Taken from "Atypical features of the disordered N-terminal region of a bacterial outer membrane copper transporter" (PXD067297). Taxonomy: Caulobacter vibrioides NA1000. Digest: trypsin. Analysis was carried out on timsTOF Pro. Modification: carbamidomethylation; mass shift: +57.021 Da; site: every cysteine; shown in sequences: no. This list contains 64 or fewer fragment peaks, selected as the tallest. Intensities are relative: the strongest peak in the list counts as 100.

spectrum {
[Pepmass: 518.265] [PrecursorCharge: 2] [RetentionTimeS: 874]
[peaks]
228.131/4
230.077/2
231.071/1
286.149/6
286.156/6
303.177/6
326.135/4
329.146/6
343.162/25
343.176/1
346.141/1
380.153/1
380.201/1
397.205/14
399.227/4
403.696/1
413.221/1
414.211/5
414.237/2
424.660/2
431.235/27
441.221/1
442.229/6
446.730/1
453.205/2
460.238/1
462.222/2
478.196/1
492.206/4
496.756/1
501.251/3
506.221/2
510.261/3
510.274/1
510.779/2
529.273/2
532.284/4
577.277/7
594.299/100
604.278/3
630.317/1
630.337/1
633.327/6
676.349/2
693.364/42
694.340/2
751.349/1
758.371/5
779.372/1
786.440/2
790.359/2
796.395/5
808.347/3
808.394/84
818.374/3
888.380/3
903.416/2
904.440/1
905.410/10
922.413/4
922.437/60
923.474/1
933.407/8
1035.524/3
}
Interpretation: INDVYQQR (prob. 99%)
Chemical formula: C44H70N14O15 | Calculated mass: 1034.5145 Da | Share of listed intensity explained: 78% | Backbone bonds with an ion: 6 of 7 | Species: Caulobacter vibrioides | Measured neutral mass: 1034.515 Da
Ions assigned: 228.131 [b2], 230.077 [int(ND)], 286.149 [y2-NH3], 303.177 [y2], 326.135 [b3-NH3], 329.146 [int(NDV)], 343.162 [b3], 414.211 [y3-NH3], 414.237 [a4], 431.235 [y3], 442.229 [b4], 453.205 [y7-NH3²⁺], 492.206 [int(NDVY)], 506.221 [int(DVYQ)], 577.277 [y4-NH3], 594.299 [y4], 693.364 [y5], 808.394 [y6], 905.410 [y7-NH3], 922.437 [y7], 1035.524 [parent]